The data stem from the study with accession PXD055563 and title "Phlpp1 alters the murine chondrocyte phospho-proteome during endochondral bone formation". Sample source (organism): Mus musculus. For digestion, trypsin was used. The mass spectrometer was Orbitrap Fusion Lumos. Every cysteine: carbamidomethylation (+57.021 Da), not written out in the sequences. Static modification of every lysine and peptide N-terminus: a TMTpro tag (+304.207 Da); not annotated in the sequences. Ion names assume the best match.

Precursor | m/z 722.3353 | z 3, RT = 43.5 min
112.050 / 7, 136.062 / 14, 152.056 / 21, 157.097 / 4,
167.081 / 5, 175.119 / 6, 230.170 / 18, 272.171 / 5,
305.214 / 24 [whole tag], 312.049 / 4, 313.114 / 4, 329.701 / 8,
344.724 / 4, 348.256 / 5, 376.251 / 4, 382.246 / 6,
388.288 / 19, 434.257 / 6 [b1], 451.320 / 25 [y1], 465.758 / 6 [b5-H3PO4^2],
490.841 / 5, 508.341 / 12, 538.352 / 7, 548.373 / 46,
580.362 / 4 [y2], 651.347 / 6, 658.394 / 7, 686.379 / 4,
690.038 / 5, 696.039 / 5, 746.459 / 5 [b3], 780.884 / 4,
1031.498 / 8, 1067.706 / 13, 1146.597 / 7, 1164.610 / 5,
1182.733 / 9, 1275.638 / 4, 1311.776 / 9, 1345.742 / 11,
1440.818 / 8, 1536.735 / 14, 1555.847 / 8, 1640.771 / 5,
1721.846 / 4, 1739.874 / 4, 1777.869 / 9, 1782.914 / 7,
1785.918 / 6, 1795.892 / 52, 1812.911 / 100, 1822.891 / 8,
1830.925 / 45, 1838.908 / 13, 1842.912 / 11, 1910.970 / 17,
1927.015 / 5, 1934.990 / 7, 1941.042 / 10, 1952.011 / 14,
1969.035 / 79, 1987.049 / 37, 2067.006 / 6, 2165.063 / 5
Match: ERRDS[+79.9663]FS[+79.9663]ENEK (strong, 90%)
Chemical formula: C72[13C]14H141N21[15N]4O35P2
Observed mass: 2163.984 Da